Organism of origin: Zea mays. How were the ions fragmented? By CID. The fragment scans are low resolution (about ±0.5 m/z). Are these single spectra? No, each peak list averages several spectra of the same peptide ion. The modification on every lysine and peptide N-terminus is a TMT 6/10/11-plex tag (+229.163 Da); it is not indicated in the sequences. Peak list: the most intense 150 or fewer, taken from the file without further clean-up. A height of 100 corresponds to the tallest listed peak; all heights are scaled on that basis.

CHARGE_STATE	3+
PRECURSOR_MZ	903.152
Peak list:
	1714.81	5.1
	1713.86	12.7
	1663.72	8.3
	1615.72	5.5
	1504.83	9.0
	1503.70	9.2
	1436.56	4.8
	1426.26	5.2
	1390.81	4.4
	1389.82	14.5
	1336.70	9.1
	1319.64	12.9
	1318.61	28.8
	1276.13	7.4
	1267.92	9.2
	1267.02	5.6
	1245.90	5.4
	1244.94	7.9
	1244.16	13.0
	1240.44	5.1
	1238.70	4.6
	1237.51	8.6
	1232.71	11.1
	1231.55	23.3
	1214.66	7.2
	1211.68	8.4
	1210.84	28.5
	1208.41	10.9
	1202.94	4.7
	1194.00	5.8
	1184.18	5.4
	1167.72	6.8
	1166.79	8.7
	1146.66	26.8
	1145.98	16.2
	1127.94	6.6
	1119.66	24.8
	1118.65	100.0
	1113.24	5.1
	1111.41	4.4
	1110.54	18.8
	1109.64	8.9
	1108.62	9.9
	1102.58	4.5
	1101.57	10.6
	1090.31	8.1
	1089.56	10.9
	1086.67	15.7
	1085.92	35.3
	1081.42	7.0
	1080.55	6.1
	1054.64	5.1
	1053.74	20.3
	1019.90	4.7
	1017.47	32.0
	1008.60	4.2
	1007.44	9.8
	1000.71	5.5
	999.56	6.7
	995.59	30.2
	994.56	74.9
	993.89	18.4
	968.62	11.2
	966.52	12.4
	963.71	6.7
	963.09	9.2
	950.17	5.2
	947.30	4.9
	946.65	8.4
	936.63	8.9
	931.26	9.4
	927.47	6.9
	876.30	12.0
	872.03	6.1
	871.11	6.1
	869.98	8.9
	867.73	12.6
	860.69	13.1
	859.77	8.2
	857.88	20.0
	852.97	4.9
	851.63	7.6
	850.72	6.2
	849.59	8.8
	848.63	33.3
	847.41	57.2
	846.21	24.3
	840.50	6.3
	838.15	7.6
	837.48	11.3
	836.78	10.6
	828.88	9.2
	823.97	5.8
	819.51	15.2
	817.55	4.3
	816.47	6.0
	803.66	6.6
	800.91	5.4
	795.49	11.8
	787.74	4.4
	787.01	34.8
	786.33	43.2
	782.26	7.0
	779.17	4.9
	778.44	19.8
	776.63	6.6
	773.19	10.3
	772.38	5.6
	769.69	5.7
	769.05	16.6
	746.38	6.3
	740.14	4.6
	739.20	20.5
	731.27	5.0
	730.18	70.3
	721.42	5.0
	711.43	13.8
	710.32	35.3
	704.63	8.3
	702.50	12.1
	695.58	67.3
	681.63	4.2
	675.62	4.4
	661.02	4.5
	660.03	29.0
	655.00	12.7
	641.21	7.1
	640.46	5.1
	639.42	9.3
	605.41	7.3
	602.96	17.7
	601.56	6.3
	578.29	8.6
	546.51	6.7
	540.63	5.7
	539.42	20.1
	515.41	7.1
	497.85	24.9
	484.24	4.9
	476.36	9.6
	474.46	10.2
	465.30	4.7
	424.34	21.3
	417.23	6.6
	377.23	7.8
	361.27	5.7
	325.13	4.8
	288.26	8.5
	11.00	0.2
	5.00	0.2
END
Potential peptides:
* FVYAHFPINASITNSNTAIEIR, probability 99%
Modified residues: only the fixed ones
Calculated monoisotopic mass: 2706.4332 Da
Intensity explained: 51%
Bond coverage: 16 of 21
Ions assigned: y2 at 288.26, b1 at 377.23, y3 at 417.23, b5(2+) at 424.34, b2 at 476.36, b6(2+) at 497.85, b8(2+) at 602.96, b3 at 639.42, b3 13C at 640.46, y12(2+) or b9(2+) at 660.03, y13(2+) or b10(2+) at 695.58, y6 at 702.50, b4 at 710.32, b4 13C at 711.43, b11-18(2+) or b11-17(2+) at 730.18, b12-18(2+) at 786.33, b12(2+) at 795.49, y7 at 816.47, b13(2+) at 846.21, b5 at 847.41, y16(2+) at 857.88, y17(2+) at 931.26, b15(2+) at 946.65, a6 at 966.52, b6 at 994.56, b6 13C at 995.59, y9 at 1017.47, b18(2+) at 1089.56, y10-17 at 1101.57, y10-17 13C at 1102.58, y10 at 1118.65, y10 13C at 1119.66, b19(2+) at 1145.98, b20(2+) at 1210.84, y11 at 1231.55, y11 13C at 1232.71, b21(2+) at 1267.02, y12 or b9 at 1318.61, y13 or b10 at 1389.82, y14 at 1503.70, y14 13C at 1504.83, y16 at 1713.86, y16 13C at 1714.81